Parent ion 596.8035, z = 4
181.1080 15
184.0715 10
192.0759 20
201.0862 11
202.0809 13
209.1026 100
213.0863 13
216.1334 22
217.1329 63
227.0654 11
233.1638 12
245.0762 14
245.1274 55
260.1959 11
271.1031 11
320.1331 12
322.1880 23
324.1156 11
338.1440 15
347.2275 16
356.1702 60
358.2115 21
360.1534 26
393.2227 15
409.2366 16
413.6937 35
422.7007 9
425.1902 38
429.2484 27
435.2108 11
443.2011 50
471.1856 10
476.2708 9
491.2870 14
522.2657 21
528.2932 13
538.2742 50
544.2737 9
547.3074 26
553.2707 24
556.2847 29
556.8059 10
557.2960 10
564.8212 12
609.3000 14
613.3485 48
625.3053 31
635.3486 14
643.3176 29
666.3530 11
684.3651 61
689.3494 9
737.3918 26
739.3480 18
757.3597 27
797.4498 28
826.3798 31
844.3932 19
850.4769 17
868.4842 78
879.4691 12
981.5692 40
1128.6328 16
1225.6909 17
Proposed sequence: AHFSISNSAEDPFIAIHAESKL
How sure: 99%
Lower-ranked matches: none found
Modifications: none
Calculated mass: 2383.1808 Da
Precursor neutral mass: 2383.185 Da
Residues the ladder does not order: A1-H2, A9-D11, K21-L22
Ion assignments: 181.11 -> a2, 184.07 -> internal-SN-H2O, 201.09 -> internal-AE, 202.08 -> internal-SN, 209.10 -> b2, 213.09 -> internal-DP, 216.13 -> internal-SK, 217.13 -> internal-PF-CO, 227.07 -> internal-ED-H2O, 245.08 -> internal-ED, 245.13 -> internal-PF, 260.20 -> y2, 320.13 -> internal-HAE-H2O, 322.19 -> internal-AIH, 338.14 -> internal-HAE, 347.23 -> y3, 356.17 -> b3, 358.21 -> internal-PFI, 360.15 -> internal-DPF, 393.22 -> internal-AIHA, 409.24 -> y11^3+, 413.69 -> b8-H2O^2+, 422.70 -> b8^2+, 425.19 -> b4-H2O, 429.25 -> internal-PFIA, 443.20 -> b4, 476.27 -> y4, 491.29 -> y9^2+, 528.29 -> a5, 538.27 -> b5-H2O, 547.31 -> y5, 556.28 -> b5, 564.82 -> y10^2+, 613.35 -> y11^2+, 625.31 -> b6-H2O, 643.32 -> b6, 666.35 -> y6-H2O, 684.37 -> y6, 739.35 -> b7-H2O, 757.36 -> b7, 797.45 -> y7, 826.38 -> b8-H2O, 844.39 -> b8, 850.48 -> y8-H2O, 868.48 -> y8, 981.57 -> y9, 1128.63 -> y10, 1225.69 -> y11

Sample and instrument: The sample derives from Homo sapiens. Salivary proteins methanol/chloroform precipitated, FASP trypsin digestion, C18 desalting; nanoLC C18 (60 min 6-40% acetonitrile gradient) on Q Exactive Orbitrap, top-10 data-dependent acquisition, positive mode. Conditions of this sample: material: saliva. The peptides come from proteins digested with trypsin. Acquired on Q Exactive with HCD.